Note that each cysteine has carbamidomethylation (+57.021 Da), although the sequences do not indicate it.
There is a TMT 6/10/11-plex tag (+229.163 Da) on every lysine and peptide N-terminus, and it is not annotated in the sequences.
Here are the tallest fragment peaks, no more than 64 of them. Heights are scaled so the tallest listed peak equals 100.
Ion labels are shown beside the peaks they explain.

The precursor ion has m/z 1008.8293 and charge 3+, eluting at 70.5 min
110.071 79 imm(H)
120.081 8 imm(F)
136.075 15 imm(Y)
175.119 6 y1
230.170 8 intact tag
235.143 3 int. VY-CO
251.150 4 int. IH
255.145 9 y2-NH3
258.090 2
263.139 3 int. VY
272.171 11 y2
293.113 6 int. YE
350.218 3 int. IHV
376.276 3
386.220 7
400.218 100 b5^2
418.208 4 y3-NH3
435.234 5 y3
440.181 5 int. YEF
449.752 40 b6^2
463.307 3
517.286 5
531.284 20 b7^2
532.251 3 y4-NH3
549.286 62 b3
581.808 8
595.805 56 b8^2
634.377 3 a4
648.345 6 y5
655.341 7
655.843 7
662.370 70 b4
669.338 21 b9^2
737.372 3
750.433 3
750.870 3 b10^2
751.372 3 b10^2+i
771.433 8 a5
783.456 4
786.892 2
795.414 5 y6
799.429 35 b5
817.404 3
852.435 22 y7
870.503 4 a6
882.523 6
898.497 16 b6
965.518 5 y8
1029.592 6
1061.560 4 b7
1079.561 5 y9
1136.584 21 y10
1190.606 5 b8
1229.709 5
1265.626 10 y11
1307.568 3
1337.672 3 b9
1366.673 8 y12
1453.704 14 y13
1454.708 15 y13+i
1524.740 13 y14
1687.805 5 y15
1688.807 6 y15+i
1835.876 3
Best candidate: FGDIHVYEFYASTEGNIGFVNYPR (99%)
Formula: C139[13C]4H199N32[15N]O40 | Theoretical neutral mass: 3023.4657 Da | Error: +0.1 ppm | Share of listed intensity explained: 90% | Backbone bonds with an ion: 20 of 23 | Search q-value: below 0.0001 | Protein: Long-chain fatty acid transport protein 2 (Slc27a2, O35488) | Protein positions: 353-376 | Measured neutral mass: 3023.466 Da | Residues the ladder does not order: F1-D3, V20-N21

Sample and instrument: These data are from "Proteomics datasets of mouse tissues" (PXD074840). Sample source (organism): Mus musculus. Experimental condition: strain: C57BL/6N; sex: male and female mixed in TMT set. Digestion protease: trypsin. The spectra come from Orbitrap Exploris 240, and fragmentation was by HCD.